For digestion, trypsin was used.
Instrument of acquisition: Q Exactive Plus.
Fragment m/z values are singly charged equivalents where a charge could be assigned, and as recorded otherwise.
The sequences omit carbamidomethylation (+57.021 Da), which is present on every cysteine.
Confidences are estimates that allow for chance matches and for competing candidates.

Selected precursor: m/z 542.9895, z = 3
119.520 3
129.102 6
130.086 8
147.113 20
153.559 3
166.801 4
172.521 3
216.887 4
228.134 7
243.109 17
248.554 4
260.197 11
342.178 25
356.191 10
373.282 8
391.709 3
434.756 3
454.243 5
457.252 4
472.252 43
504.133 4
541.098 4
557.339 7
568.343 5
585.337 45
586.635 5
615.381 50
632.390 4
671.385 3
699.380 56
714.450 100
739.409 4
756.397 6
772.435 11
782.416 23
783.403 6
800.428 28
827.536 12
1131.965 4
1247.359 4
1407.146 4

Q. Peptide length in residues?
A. Residue count: 14.

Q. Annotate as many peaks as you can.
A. 129.102 is y(1)-H2O, 130.086 is y(1)-NH3, 147.113 is y(1), 228.134 is LN internal, 243.109 is NQ internal, 260.197 is y(2), 342.178 is VNQ internal, 356.191 is NQI internal, 373.282 is y(3), 391.709 is b(7)-H2O^2, 454.243 is b(4)-H2O, 472.252 is b(4), 557.339 is a(5), 585.337 is b(5), 615.381 is y(5), 671.385 is a(6), 699.380 is b(6), 714.450 is y(6), 772.435 is a(7), 782.416 is b(7)-H2O, 783.403 is b(7)-NH3, 800.428 is b(7), 827.536 is y(7)

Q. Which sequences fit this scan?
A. REVSLNTLVNQILK [99%]

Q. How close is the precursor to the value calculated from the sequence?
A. The m/z calculates to 542.9894, so the error is +0.1 ppm.

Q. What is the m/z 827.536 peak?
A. The peak at m/z 827.536 belongs to y(7), i.e. the last 7 residues (LVNQILK), charge 1+.

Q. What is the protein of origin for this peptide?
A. Uncharacterized protein (NVIE_017750, A0A060HHG0), residues 62 to 75.